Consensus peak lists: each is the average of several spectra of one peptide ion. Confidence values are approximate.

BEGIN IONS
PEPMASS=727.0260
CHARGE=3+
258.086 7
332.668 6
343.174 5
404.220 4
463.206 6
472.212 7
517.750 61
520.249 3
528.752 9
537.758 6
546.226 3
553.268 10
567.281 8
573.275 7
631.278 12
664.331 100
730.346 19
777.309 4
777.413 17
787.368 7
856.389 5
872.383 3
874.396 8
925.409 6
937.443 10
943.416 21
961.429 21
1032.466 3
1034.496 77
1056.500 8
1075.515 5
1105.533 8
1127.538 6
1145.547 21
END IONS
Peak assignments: {"int(PC[Carbamidomethyl])": 258.086, "y6++": 332.668, "y4": 404.220, "y9++": 517.750, "y10++": 553.268, "y5": 567.281, "b6": 631.278, "y6": 664.331, "b7": 730.346, "y7": 777.413, "b8": 787.368, "b9-H2O": 856.389, "b9": 874.396, "y8": 937.443, "b10-H2O": 943.416, "b10": 961.429, "y9": 1034.496, "b11-H2O": 1056.500, "y10": 1105.533, "b12-H2O": 1127.538, "b12": 1145.547}
Match: AITC[Carbamidomethyl]GQVGSSLAPC[Carbamidomethyl]IPYATGR
Confidence: 99%
PTMs: carbamidomethylation on C4 and carbamidomethylation on C14; Monoisotopic mass: 2178.0562 Da

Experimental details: The sample originates from Zea mays. Fragmentation mode: CID.